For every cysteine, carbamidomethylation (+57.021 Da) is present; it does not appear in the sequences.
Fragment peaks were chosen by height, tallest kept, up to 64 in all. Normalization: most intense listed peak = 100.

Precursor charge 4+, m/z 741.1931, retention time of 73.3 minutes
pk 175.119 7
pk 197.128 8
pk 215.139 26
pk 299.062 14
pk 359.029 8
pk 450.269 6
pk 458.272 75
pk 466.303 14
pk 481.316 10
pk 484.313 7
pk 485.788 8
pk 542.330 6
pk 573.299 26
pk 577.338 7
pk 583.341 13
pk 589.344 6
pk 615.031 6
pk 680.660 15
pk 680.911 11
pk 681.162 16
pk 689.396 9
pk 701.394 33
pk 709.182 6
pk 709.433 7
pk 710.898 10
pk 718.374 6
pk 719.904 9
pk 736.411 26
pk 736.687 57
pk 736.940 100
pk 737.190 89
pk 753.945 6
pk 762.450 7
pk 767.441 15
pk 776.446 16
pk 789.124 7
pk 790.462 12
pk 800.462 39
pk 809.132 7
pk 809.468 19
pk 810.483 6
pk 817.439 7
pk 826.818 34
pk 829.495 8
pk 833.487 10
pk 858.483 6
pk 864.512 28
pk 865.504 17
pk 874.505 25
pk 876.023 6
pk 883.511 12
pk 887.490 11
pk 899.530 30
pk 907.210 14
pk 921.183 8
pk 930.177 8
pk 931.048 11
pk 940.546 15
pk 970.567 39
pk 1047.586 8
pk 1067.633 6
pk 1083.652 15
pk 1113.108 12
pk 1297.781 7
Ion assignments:
175.119 y1 +R
458.272 y4 +PVS
573.299 y5 +D
701.394 y6 +K
800.462 y7 +V
899.530 y8 +V
450.269 y8(2+)
970.567 y9 +A
485.788 y9(2+)
1083.652 y10 +L
542.330 y10(2+)
1297.781 y12 +TL
789.124 y22(3+)
826.818 y23(3+) +L
864.512 y24(3+) +I
907.210 y25(3+) +K
680.660 y25(4+)
484.313 b4
719.904 b13(2+)
776.446 b14(2+) +I
883.511 b16(2+) +IT
589.344 b16(3+)
466.303 b4-18
710.898 b13-18(2+)
767.441 b14-18(2+)
874.505 b16-18(2+)
931.048 b17-18(2+)
215.139 a2
736.687 precursor-18(4+)
736.940 precursor-17(4+)
197.128 int(PV)
680.911 y25(4+) M+1
681.162 y25(4+) M+2
737.190 precursor-17(4+) M+1
Candidate: EIKILENLRGGTNIITLLAVVKDPVSR 99%
Chemical formula: C132H233N37O39
Calculated mass: 2960.7386 Da
Error: +1.6 ppm
Share of listed intensity explained: 74%
Bonds covered: 16 of 26
Protein's organism: Drosophila melanogaster

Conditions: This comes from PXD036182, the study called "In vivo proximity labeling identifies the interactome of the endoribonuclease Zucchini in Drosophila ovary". Sample species: Drosophila melanogaster. Sample details: material: ovary; genotype: transgenic Zucchini-TurboID; treatment: bait: Zucchini-TurboID; extract: streptavidin-enriched biotinylated peptides. The peptides come from proteins digested with trypsin. The instrument was Orbitrap Eclipse, and the fragmentation method was HCD.